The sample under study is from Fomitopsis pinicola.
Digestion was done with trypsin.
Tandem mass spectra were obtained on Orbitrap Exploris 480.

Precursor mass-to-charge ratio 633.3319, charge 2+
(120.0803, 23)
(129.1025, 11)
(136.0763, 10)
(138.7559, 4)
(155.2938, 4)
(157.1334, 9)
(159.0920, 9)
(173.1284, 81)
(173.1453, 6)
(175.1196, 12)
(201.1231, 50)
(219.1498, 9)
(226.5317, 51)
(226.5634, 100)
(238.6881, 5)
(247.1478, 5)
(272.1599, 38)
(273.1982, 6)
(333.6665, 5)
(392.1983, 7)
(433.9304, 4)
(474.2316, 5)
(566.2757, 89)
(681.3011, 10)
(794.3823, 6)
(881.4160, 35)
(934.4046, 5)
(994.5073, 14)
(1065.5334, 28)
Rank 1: TVALSIDPYMR
Probability correct: 0.99
Modified residues: none
Error: +0.5 ppm
Explained intensity: 58%
Protein match: Enoyl reductase (ER) domain-containing protein (FOMPIDRAFT_1134389, S8DLP2)
Position in protein: 50-60
Interpreted peaks: y1+ = 175.1196 | y4+ = 566.2757 | y5+ = 681.3011 | y6+ = 794.3823 | y7+ = 881.4160 | y8+ = 994.5073 | y9+ = 1065.5334 | b2+ = 201.1231 | b3+ = 272.1599 | a2+ = 173.1284 | imm Y = 136.0763